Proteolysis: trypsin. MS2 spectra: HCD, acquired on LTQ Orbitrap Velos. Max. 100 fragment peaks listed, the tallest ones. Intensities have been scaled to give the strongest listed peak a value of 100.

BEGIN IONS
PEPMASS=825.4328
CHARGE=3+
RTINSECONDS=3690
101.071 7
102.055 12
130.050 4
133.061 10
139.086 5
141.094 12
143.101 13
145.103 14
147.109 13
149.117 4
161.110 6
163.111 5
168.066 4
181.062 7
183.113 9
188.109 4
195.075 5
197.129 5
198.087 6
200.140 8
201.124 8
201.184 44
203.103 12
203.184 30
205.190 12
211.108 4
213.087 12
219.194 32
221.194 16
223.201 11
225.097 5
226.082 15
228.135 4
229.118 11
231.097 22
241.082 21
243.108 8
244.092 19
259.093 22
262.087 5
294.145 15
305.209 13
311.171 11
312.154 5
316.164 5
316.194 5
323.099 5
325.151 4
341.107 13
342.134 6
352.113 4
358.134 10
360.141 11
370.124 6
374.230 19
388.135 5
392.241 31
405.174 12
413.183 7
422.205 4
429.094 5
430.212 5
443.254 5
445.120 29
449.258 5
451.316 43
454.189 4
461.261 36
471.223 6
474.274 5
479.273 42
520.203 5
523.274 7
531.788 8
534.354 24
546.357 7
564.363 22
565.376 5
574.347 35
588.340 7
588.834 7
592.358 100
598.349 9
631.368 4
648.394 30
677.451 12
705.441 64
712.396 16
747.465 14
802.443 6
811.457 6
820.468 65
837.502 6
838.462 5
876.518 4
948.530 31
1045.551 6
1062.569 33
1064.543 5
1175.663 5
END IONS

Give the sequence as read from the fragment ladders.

The precursor, m/z 825.4328 with charge state 3+, has neutral mass 2473.277 Da.

y series from the C-terminal end, starting value H2O + H+ (19.018):
y1 451.316: +432.298 = K(+304.21)
y2 598.349: +147.033 = M(+15.99)
y3 712.396: +114.047 = N
y4 811.457: +99.061 = V
From the final y ion to the full peptide (MH+): 1662.83 = an open gap

b series from the N-terminal end, starting value H+ (1.007):
b1 392.241: +391.234 = S with the terminal +304.21
b2 479.273: +87.032 = S
b3 592.358: +113.085 = L/I
b4 705.441: +113.083 = L/I
b5 820.468: +115.027 = D
b6 948.530: +128.062 = Q
b7 1062.569: +114.039 = N
b8 1175.663: +113.094 = L/I

Between the cleavages of b 1175.663 and y 811.457, by the precursor mass: 488.17 = an open gap

From these steps alone: [iTRAQ8plex]-SSLLDQNL{488.17}VNM[Oxidation]K[iTRAQ8plex]. L stands for leucine or isoleucine, which have the same mass.

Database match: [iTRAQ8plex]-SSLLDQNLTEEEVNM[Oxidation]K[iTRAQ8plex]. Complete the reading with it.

Gap 488.17 -> TEEE (488.175)
The whole peptide comes to 2473.283 Da, against 2473.277 measured.

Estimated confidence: confident, 99%
Peak labels: y1 at 451.316, y2 at 598.349, y3 at 712.396, y4 at 811.457, b1 at 392.241, b2 at 479.273, b3 at 592.358, b4 at 705.441, b5 at 820.468, b6 at 948.530, b7 at 1062.569, b8 at 1175.663, y2-64 at 534.354, y3-64 at 648.394, y4-64 at 747.465, b2-18 at 461.261, b3-18 at 574.347, b5-18 at 802.443, b7-17 at 1045.551, a3 at 564.363, a4 at 677.451, internal TEE-18 at 342.134, internal DQN at 358.134, internal TEE at 360.141, internal EEE-18 at 370.124, internal EEE at 388.135, internal LDQN at 471.223, imm. Q at 101.071, imm. E at 102.055, intact tag at 305.209, a3 isotope at 565.376